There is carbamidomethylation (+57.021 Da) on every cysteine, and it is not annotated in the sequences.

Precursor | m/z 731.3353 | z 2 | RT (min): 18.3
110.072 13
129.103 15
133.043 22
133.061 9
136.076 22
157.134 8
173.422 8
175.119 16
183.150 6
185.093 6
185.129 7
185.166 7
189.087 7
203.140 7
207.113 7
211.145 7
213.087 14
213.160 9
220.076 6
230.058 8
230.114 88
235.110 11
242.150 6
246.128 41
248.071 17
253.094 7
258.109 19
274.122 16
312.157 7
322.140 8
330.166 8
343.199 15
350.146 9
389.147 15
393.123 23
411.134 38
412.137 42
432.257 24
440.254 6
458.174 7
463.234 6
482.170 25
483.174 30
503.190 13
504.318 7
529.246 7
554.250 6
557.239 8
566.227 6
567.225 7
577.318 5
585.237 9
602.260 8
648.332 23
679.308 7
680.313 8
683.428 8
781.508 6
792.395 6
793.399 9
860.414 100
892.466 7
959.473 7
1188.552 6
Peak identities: y_1 +R = 175.12, y_4 +GSI = 432.26, y_6 +TD = 648.33, y_8 +PD = 860.41, y_9 +V = 959.47, y_11 +DN = 1188.55, b_2 +CL = 274.12, b_3 +D = 389.15, b_4 +N = 503.19, b_5 +V = 602.26, b_5-NH3 = 585.24, a_1 = 133.04, a_2 = 246.13, int(VPD) = 312.16
Call: CLDNVPDTDGSIR 99%
Cleavages seen: 7 of 12; Specificity: one end was not made by the enzyme; Order not shown by the fragments: C1-L2, P6-D7, T8-D9, G10-I12

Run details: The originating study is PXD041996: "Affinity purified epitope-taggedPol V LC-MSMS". The biological source of the sample is Arabidopsis thaliana. Recorded for this sample: strain: T87 cell line; material: cultured cells; genotype: stably expressing 3xFLAG-10xHis-NRPE1 and GFP; extract: anti-FLAG affinity purified Pol V complex; medium: JPL3 medium. Enzyme used for proteolysis: trypsin. Recorded with HCD fragmentation (instrument: Q Exactive).